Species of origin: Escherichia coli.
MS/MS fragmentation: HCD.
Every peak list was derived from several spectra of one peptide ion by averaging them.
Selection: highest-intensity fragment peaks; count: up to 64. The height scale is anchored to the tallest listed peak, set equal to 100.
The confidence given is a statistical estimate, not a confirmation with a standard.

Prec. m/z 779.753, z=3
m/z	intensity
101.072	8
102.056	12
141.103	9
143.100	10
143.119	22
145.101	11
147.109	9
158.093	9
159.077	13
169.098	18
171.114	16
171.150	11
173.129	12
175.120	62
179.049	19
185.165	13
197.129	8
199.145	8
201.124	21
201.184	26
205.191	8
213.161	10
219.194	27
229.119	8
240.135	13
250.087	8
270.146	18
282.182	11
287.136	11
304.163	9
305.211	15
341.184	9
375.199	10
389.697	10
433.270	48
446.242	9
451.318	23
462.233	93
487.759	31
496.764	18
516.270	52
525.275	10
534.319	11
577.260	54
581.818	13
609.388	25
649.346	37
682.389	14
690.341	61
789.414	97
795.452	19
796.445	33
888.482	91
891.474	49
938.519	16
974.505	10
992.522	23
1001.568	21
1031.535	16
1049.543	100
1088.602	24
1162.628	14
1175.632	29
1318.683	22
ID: [iTRAQ8plex]-QTDELTGLSSLVVLDSAER
Posterior probability: 99%
Mods: an iTRAQ 8-plex tag on the N-terminus
Calculated mass: 2336.2378 Da
Matched intensity: 69%
Taxon: Escherichia coli
Residues the ladder does not order: E4-L5
Fragment assignments:
y1	175.120
y2	304.163
y3	375.199
y4	462.233
y5	577.260
y6	690.341
y7	789.414
y8	888.482
y9	1001.568
y10	1088.602
y11	1175.632
b1	433.270
b2	534.319
b3	649.346
b5	891.474
b6	992.522
b7	1049.543
b8	1162.628
y1-NH3	158.093
y2-NH3	287.136
b6-H2O	974.505
b7-H2O	1031.535
b10-H2O	1318.683
int. GL-CO	143.119
int. TG	159.077
int. GL	171.114
int. VV-CO	171.150
int. LS-CO	173.129
int. LV-CO	185.165
int. VV	199.145
int. LS	201.124
int. LV	213.161
int. LD	229.119
Q immonium	101.072
E immonium	102.056
whole tag	305.211